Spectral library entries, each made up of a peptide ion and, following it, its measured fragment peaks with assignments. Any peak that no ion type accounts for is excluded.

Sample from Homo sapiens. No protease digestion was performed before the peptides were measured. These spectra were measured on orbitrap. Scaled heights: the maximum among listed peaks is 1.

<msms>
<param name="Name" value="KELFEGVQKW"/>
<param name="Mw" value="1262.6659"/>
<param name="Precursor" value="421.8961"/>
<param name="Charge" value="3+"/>
<mz>120.08 159.09 205.10 240.14 258.15 285.16 333.19 353.22 371.23 443.24 444.22 461.25 490.31 518.30 617.34 704.36</mz>
<intensity>1.00 0.12 0.06 0.38 0.17 0.05 0.14 0.06 0.16 0.15 0.14 0.04 0.05 0.17 0.06 0.06</intensity>
<assignment>"Imm-F" "Imm-W" "y(1)" "b(2)-H2O" "b(2)" "GVQ internal" "y(2)" "b(3)-H2O" "b(3)" "y(3)-H2O" "y(3)-NH3" "y(3)" "a(4)" "b(4)" "y(5)" "b(6)"</assignment>
</msms>
Confidence: very strong

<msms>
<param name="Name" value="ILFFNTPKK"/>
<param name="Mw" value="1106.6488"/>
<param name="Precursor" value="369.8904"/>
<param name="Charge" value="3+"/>
<mz>120.08 129.10 147.11 199.18 226.16 227.18 233.17 261.16 262.12 267.15 275.21 295.14 327.20 354.25 372.26 455.30 473.31 569.34 570.33 587.35 716.41 717.40 734.42 881.49</mz>
<intensity>1.00 0.31 0.12 0.16 0.21 0.03 0.12 0.02 0.03 0.17 0.04 0.03 0.02 0.02 0.28 0.02 0.08 0.05 0.05 0.17 0.04 0.04 0.35 0.14</intensity>
<assignment>"Imm-F" "y(1)-H2O" "y(1)" "a(2)" "PK internal" "b(2)" "LF-CO internal" "LF internal" "FN internal" "FF-CO internal" "y(2)" "FF internal" "TPK internal" "y(3)-H2O" "y(3)" "y(4)-H2O" "y(4)" "y(5)-H2O" "y(5)-NH3" "y(5)" "y(6)-H2O" "y(6)-NH3" "y(6)" "y(7)"</assignment>
</msms>
Confidence: very strong

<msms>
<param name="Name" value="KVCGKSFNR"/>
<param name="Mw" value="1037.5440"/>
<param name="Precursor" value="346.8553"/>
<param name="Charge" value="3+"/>
<mz>120.08 175.12 272.14 289.16 436.23 505.26 523.26 708.38 794.37 811.39</mz>
<intensity>0.11 0.21 0.11 0.19 0.33 0.08 1.00 0.43 0.07 0.69</intensity>
<assignment>"Imm-F" "y(1)" "y(2)-NH3" "y(2)" "y(3)" "y(4)-H2O" "y(4)" "y(6)" "y(7)-NH3" "y(7)"</assignment>
</msms>
Confidence: very strong

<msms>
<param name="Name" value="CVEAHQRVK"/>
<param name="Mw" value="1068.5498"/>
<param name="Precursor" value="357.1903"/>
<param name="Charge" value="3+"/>
<mz>129.10 130.09 147.11 175.09 385.26 402.28 512.33 513.32 530.34 650.37 667.40 738.44 849.47 867.48</mz>
<intensity>1.00 0.13 0.14 0.39 0.18 0.09 0.05 0.05 0.36 0.09 0.51 0.21 0.28 0.21</intensity>
<assignment>"y(1)-H2O" "y(1)-NH3" "y(1)" "a(2)" "y(3)-NH3" "y(3)" "y(4)-H2O" "y(4)-NH3" "y(4)" "y(5)-NH3" "y(5)" "y(6)" "y(7)-H2O" "y(7)"</assignment>
</msms>
Confidence: very strong